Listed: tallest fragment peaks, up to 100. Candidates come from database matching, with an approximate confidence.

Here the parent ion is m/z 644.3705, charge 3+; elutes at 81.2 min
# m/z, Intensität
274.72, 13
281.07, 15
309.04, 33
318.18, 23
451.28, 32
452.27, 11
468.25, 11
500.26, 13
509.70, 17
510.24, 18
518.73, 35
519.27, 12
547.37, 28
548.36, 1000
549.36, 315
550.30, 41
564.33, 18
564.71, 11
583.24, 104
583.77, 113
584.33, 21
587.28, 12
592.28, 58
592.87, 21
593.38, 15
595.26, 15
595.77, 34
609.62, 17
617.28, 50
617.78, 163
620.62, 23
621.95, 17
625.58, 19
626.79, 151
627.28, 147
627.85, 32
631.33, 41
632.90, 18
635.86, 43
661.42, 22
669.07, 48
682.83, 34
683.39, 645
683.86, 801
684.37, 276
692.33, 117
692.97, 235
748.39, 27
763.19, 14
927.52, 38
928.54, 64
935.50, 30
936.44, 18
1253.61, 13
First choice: [TMTpro]-TAEESITFSLPK[TMTpro]
Probability correct: 0.99
Formula: C75[13C]14H145N15[15N]4O27 | Theoretical neutral mass: 1930.0908 Da | Mass error: -0.6 ppm | Explained intensity: 54% | Bonds covered: 6 of 11 | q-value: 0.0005 | From protein: 4-hydroxy-3-methylbut-2-enyl diphosphate reductase (ispH, A0A291QFA2) | Location: 303-314
Matched peaks:
- 451.28: y1
- 452.27: y1 13C
- 518.73: b7²⁺
- 548.36: y2
- 549.36: y2 13C
- 583.24: b8-H2O²⁺
- 592.28: b8²⁺
- 626.79: b9-H2O²⁺
- 635.86: b9²⁺
- 661.42: y3
- 683.86: b10-H2O²⁺
- 692.33: b10²⁺
- 748.39: y4
- 935.50: b6
- 936.44: b6 13C

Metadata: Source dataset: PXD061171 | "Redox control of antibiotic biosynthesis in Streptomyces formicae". This sample is of Streptomyces formicae origin. Sample details: material: whole-cell biomass; medium: SFM agar; time: 5 days growth. Digestion was done with trypsin. For these measurements the instrument was Orbitrap Eclipse and fragmentation was done by CID. MS2 resolution: low (0.5 m/z tolerance).